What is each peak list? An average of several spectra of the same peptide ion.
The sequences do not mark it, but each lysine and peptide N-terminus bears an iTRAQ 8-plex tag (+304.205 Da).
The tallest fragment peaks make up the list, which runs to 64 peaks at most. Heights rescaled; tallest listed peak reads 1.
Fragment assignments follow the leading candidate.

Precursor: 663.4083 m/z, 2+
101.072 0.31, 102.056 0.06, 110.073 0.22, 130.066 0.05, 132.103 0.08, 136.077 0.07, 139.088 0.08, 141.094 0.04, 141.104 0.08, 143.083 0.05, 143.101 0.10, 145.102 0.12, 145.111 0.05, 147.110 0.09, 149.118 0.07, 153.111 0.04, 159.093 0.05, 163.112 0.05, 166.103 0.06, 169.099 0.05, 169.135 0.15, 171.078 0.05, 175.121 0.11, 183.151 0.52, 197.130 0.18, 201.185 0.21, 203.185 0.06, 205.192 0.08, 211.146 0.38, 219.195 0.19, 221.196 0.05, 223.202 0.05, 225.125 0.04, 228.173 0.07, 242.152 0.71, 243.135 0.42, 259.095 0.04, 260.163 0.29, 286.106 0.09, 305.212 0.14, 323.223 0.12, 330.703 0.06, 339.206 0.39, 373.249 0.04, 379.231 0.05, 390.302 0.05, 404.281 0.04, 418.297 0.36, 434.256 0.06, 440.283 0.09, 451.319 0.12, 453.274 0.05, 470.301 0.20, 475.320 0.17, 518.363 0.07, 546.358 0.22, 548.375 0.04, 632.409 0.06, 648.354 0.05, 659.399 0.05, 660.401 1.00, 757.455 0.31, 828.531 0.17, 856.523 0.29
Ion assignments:
660.401: b4
242.152: y2-H2O
243.135: y2-NH3
339.206: int(PLQ)
418.297: b1
757.455: b5
101.072: imm Q
856.523: b6
260.163: y2
546.358: b3
470.301: y4
828.531: a6
475.320: b2
305.212: tag ion
132.103: y1
518.363: a3
632.409: a4
390.302: a1
453.274: y4-NH3
373.249: y3
Sequence: LGANPVPLQL
Estimated confidence: 99%
Chemical formula: C54[13C]7H104N15[15N]O16 | Order not shown by the fragments: none

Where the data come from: Taxon: Escherichia coli. Acquired with HCD fragmentation.